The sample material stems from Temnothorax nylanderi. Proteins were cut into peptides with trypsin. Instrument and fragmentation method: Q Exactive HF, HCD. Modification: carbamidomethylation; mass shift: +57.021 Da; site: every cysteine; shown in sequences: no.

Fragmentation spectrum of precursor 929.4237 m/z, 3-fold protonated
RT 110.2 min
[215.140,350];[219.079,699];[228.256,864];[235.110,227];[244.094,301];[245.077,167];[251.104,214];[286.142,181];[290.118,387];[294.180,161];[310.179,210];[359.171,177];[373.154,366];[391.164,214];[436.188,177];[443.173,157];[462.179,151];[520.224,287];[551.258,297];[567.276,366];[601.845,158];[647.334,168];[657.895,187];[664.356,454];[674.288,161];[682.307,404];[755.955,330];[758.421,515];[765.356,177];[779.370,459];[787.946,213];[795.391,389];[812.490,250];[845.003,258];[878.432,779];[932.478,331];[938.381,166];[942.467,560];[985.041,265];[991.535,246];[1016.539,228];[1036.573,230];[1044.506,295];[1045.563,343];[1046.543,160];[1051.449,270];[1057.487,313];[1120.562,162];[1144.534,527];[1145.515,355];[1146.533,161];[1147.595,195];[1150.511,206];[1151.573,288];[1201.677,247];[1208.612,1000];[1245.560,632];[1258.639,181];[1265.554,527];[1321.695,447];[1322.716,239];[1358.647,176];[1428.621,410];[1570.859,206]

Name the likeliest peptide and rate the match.
SSSFNDYHLVDYLTSDFLDEQYK
Confidence in the match: 99%
Could also be: none in contention

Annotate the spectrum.
310.18,y2
567.28,y4
682.31,y5
795.39,y6
942.47,y7
1057.49,y8
1144.53,y9
1245.56,y10
1358.65,y11
938.38,b8
1051.45,b9
1150.51,b10
1265.55,b11
1428.62,b12
244.09,b3-H2O
391.16,b4-H2O
436.19,int. SSFN

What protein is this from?
Ferritin (LOC112462125, A0A6J1QSC4, Temnothorax curvispinosus), residues 162 to 184; it is shared, with other genes numbering 1.